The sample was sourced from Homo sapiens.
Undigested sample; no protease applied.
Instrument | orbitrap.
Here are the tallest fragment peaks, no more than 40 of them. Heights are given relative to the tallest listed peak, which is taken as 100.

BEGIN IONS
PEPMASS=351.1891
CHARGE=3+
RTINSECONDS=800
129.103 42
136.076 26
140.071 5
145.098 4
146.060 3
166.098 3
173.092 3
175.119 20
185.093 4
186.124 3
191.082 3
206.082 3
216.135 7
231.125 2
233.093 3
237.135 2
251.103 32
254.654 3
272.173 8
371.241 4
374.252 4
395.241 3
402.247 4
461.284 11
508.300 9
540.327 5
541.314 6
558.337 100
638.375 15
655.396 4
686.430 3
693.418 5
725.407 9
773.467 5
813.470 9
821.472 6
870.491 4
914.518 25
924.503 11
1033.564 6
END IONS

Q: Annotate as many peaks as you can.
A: 136.076 [imm(Y)], 175.119 [y1], 185.093 [internal-PS], 216.135 [internal-SK], 251.103 [a2], 374.252 [y3], 461.284 [y4], 540.327 [y5-H2O], 541.314 [y5-NH3], 558.337 [y5], 686.430 [y6], 773.467 [y7]

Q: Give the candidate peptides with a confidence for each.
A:
1. DYSKPSAKR, 0.99

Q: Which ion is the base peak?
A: m/z 558.337 is y5: the last 5 residues (PSAKR), charge 1+.